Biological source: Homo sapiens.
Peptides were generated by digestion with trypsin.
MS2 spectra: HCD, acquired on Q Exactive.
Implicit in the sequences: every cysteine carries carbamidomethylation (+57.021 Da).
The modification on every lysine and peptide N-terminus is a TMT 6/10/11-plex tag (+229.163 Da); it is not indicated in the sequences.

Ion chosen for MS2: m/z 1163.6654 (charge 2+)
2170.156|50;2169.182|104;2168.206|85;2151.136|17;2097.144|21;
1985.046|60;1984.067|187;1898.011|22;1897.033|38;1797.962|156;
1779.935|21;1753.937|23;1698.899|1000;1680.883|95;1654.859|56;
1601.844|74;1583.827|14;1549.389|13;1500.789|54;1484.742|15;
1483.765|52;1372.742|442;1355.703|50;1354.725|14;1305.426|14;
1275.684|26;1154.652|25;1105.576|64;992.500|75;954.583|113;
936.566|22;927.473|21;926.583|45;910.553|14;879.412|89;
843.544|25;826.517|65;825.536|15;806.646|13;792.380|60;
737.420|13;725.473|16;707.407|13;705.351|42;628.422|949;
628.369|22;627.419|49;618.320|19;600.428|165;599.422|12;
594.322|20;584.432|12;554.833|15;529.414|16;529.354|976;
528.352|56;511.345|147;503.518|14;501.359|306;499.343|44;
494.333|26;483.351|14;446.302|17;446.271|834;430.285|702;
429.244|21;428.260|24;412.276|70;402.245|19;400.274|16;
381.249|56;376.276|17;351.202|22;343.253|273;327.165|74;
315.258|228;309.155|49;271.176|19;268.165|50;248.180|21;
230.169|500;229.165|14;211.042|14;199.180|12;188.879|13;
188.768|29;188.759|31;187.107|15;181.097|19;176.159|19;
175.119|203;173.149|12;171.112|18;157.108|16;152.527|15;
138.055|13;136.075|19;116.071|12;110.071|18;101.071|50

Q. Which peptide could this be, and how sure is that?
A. ISVVPTQPGLLLSSSGDGTLR
Chance of being right: 0.99

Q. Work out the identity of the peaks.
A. 101.071: Q immonium; 157.108: y1-H2O; 171.112: internal GL; 175.119: y1; 187.107: internal SV; 230.169: whole tag; 268.165: internal PGL; 271.176: y2-NH3; 309.155: internal PTQ-H2O; 315.258: a1; 327.165: internal PTQ; 343.253: b1; 381.249: internal PGLL; 412.276: b2-H2O; 428.260: y4-H2O; 429.244: y4-NH3; 430.285: b2; 446.271: y4; 494.333: internal PGLLL; 501.359: a3; 511.345: b3-H2O; 529.354: b3; 594.322: internal PTQPGL; 600.428: a4; 618.320: y6; 628.422: b4; 705.351: y7; 725.473: b5; 792.380: y8; 826.517: b6; 879.412: y9; 926.583: a7; 936.566: b7-H2O; 954.583: b7; 992.500: y10; 1105.576: y11; 1154.652: precursor-H2O 2+; 1275.684: y13; 1354.725: y14-H2O; 1355.703: y14-NH3; 1372.742: y14; 1483.765: y15-NH3; 1500.789: y15; 1583.827: y16-H2O; 1601.844: y16; 1680.883: y17-H2O; 1698.899: y17; 1797.962: y18; 1897.033: y19; 1984.067: y20